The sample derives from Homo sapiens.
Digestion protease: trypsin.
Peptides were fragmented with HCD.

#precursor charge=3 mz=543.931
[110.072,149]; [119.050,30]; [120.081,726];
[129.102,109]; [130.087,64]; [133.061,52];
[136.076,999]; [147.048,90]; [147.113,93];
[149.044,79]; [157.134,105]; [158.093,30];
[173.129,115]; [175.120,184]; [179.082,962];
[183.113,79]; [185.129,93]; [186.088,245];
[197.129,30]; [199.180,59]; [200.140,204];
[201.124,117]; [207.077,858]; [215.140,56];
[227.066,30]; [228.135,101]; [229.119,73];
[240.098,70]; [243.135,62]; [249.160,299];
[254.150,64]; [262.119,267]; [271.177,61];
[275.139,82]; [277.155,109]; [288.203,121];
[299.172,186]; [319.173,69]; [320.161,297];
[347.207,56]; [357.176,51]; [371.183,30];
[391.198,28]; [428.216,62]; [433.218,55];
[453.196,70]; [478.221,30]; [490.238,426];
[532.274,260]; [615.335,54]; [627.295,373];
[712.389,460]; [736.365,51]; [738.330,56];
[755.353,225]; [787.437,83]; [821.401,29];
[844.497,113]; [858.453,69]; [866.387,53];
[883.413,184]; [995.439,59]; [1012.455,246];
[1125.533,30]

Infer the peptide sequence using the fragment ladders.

Precursor (3+) at m/z 543.931: neutral mass 1628.771 Da.

Take water plus a proton (19.018) as the start and read the y series from the C-terminus:
y1 175.120: +156.102 = R
y3 319.173: +144.053 = tentatively G + S, order unknown
y4 433.218: +114.045 = N
y5 490.238: +57.020 = G
y6 627.295: +137.057 = H
y7 755.353: +128.058 = Q
y8 883.413: +128.060 = Q
y9 1012.455: +129.042 = E
y10 1125.533: +113.078 = L/I
From the final y ion to the full peptide (MH+): 504.25 = a gap, left open

From a start of one proton (1.007), the b ions read from the N-terminal end:
b1 207.077: +206.070 = Y with the terminal +43.01
b2 320.161: +113.084 = L/I
b3 391.198: +71.037 = A

Given the precursor mass, the b ion at 391.198 and the y ion at 1125.533 break bonds that are 114.05 apart: N

Sequence with mass gaps: (+43.01)-YLANLEQQHGN[gap 144.053]R. Each L may be isoleucine.

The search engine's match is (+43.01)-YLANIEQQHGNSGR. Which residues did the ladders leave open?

144.053: SG, 144.053 by calculation
Its calculated mass is 1628.766 Da, and the precursor gives 1628.771.

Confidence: near certain, 99%
Fragment assignments:
  136.076 Imm-Y
  179.082 a1
  207.077 b1
  490.238 y5
  627.295 y6
  320.161 b2
  1012.455 y9
  186.088 AN internal
  755.353 y7
  200.140 NI-CO internal
  299.172 LAN internal
  883.413 y8
  175.120 y1
  110.072 Imm-H
  157.134 LA-CO internal
  228.135 NI internal
  185.129 LA internal
  319.173 y3
  243.135 IE internal
  428.216 ANIE internal
  995.439 y9-NH3
  215.140 IE-CO internal
  738.330 y7-NH3
  433.218 y4
  866.387 y8-NH3
  357.176 NIE internal
  1125.533 y10
  158.093 y1-NH3
  391.198 b3